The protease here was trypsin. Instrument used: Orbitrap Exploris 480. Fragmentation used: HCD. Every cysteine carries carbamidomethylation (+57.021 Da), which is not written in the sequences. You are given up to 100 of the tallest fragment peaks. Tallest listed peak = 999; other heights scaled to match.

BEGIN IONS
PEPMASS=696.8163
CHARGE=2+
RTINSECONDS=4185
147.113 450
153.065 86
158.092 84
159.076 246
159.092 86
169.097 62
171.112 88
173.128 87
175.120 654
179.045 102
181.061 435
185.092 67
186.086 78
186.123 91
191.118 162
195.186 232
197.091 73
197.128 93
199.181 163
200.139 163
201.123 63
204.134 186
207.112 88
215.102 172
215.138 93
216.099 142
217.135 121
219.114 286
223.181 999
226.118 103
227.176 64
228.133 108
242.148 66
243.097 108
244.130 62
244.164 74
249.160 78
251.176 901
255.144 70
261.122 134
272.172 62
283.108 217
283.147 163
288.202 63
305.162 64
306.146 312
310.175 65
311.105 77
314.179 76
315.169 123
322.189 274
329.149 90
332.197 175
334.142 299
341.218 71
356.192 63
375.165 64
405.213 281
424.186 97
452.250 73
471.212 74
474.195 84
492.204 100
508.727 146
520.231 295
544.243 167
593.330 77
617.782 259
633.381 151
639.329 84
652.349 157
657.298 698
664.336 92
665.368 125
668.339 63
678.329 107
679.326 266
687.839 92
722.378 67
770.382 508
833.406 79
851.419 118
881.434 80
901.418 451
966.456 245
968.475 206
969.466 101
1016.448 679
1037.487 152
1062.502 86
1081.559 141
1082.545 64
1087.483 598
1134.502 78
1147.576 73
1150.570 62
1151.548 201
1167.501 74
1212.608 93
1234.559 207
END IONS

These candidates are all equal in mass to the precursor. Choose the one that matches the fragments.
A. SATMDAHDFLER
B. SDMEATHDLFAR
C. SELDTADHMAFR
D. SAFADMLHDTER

SAFADMLHDTER, candidate D.

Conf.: near certain
Peak identities:
158.092  y1-NH3
159.076  b2
175.120  y1
306.146  b3
334.142  internal FAD
405.213  y3
474.195  b5-H2O
492.204  b5
508.727  y8++
520.231  y4
544.243  y9++
617.782  y10++
657.298  y5
770.382  y6
901.418  y7
1016.448  y8
1087.483  y9
1234.559  y10